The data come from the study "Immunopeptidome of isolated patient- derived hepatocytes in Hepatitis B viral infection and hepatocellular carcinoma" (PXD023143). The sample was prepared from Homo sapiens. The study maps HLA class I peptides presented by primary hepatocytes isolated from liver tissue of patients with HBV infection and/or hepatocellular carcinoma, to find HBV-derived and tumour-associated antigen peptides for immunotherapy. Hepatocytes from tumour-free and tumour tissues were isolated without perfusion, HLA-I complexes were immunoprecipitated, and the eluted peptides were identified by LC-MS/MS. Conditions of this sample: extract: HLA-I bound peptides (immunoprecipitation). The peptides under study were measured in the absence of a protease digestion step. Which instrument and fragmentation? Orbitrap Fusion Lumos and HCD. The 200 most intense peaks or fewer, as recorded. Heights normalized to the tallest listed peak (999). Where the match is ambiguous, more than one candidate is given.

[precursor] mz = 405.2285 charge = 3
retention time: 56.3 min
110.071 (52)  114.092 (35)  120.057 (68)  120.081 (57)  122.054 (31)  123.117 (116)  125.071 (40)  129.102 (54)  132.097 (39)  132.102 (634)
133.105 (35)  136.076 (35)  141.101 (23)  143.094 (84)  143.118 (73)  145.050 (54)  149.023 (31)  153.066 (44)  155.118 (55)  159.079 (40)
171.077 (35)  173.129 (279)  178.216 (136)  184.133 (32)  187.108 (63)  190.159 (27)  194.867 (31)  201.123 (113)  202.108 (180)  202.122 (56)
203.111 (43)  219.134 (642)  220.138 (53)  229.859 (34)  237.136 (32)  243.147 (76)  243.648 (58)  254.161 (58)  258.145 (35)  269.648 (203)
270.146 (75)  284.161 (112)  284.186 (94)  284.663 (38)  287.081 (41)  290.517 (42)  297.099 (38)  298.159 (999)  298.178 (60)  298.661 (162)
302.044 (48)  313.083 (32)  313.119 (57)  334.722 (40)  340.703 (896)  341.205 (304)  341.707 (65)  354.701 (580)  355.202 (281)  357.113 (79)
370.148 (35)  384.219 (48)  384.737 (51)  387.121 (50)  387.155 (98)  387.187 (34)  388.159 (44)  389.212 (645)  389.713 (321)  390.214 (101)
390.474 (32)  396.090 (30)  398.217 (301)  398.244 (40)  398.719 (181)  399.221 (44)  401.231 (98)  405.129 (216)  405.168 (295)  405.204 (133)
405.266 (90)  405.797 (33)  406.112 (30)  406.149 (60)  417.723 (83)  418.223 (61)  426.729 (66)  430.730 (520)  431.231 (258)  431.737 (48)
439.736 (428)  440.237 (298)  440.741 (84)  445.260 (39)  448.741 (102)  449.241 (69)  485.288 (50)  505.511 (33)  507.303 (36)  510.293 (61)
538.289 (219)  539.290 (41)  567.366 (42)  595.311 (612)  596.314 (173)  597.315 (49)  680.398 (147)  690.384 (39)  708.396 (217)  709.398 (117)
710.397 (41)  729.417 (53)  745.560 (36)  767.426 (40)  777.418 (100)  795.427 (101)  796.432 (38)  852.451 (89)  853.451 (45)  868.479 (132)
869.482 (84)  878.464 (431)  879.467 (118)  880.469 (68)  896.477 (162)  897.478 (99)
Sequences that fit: {"RPFHGISTVSL": "high, 99%"}
Modifications: none
Formula: C55H88N16O15
Explained intensity: 60%
Organism: Homo sapiens
Observed mass: 1212.664 Da
Order not shown by the fragments: R1-P2
Labelled peaks:
110.071: Imm-H
114.092: y1-H2O
120.081: Imm-F
132.102: y1
133.105: y1 iso1
187.108: int. VS
201.123: y2-H2O
219.134: y2
220.138: y2 iso1
237.136: b2-NH3
254.161: b2
258.145: int. GIS
269.648: b4 2+
298.159: b5 2+
298.661: b5 2+ iso1
354.701: b6 2+
355.202: b6 2+ iso1
389.212: b7-H2O 2+
389.713: b7-H2O 2+ iso1
390.214: b7-H2O 2+ iso2
398.217: b7 2+
398.719: b7 2+ iso1
399.221: b7 2+ iso2
401.231: b3
439.736: b8-H2O 2+
440.237: b8-H2O 2+ iso1
440.741: b8-H2O 2+ iso2
448.741: b8 2+
449.241: b8 2+ iso1
510.293: a4
538.289: b4
539.290: b4 iso1
595.311: b5
596.314: b5 iso1
597.315: b5 iso2
680.398: a6
690.384: b6-H2O
708.396: b6
709.398: b6 iso1
710.397: b6 iso2
777.418: b7-H2O
795.427: b7
796.432: b7 iso1
868.479: a8
869.482: a8 iso1
878.464: b8-H2O
879.467: b8-H2O iso1
880.469: b8-H2O iso2
896.477: b8
897.478: b8 iso1